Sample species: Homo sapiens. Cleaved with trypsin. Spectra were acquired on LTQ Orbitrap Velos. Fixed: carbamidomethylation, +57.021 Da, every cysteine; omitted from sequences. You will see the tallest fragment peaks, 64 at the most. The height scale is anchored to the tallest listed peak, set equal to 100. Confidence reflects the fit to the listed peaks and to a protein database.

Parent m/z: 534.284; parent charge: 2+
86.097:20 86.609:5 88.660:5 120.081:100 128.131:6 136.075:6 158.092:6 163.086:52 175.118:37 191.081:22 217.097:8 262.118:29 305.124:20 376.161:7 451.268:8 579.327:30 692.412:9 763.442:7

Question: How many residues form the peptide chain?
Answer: 8 residues in total.

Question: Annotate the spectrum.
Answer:
86.097,imm(L/I)
120.081,imm(F)
136.075,imm(Y)
158.092,y1-NH3
163.086,a1
175.118,y1
191.081,b1
305.124,b2
376.161,b3
451.268,y3
579.327,y4
692.412,y5
763.442,y6

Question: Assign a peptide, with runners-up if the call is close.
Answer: (carb)-FNALQYLR (strong)

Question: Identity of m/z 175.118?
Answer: What appears at m/z 175.118 is y1, namely the last residue (R), charge 1+.

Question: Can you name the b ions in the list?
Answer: b1, b2 and b3.